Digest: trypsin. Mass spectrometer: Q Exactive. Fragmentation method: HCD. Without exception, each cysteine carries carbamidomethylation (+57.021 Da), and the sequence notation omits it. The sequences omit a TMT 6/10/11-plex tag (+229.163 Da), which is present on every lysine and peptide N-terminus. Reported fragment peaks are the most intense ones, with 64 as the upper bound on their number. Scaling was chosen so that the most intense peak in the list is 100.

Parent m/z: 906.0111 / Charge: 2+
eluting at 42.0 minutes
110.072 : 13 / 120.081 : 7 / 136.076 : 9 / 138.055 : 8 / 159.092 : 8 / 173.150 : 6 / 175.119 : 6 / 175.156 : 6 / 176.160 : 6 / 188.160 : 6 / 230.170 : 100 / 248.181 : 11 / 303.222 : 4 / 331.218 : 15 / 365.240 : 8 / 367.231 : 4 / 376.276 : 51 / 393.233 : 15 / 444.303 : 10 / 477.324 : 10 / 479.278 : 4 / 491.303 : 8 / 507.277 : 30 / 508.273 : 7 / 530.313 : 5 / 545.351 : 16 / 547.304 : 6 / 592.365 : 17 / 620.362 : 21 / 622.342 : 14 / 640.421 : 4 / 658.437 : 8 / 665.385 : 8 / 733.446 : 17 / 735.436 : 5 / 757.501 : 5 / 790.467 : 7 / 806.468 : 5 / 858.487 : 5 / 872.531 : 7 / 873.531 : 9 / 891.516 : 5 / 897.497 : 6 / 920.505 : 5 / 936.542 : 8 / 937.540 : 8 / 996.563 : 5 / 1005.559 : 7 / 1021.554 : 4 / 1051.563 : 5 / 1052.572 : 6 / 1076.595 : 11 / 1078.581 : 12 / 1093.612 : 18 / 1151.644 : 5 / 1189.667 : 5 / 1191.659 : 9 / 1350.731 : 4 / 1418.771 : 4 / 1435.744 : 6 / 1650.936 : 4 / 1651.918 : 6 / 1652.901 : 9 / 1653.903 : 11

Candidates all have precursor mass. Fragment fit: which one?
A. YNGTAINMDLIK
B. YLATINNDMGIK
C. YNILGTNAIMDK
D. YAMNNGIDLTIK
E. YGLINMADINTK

Option C. Matched fragment ions of the b and y series: 5 for A, 4 for B, 19 for C, 4 for D and 7 for E.

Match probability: 99%
Peak labels: 376.276 -> y1, 491.303 -> y2, 622.342 -> y3, 735.436 -> y4, 806.468 -> y5, 920.505 -> y6, 1021.554 -> y7, 1078.581 -> y8, 1191.659 -> y9, 393.233 -> b1, 507.277 -> b2, 620.362 -> b3, 733.446 -> b4, 790.467 -> b5, 891.516 -> b6, 1005.559 -> b7, 1076.595 -> b8, 1189.667 -> b9, 1435.744 -> b11, 365.240 -> a1, 479.278 -> a2, 592.365 -> a3, 897.497 -> prec-NH3(2+), 136.076 -> imm(Y), 230.170 -> tag ion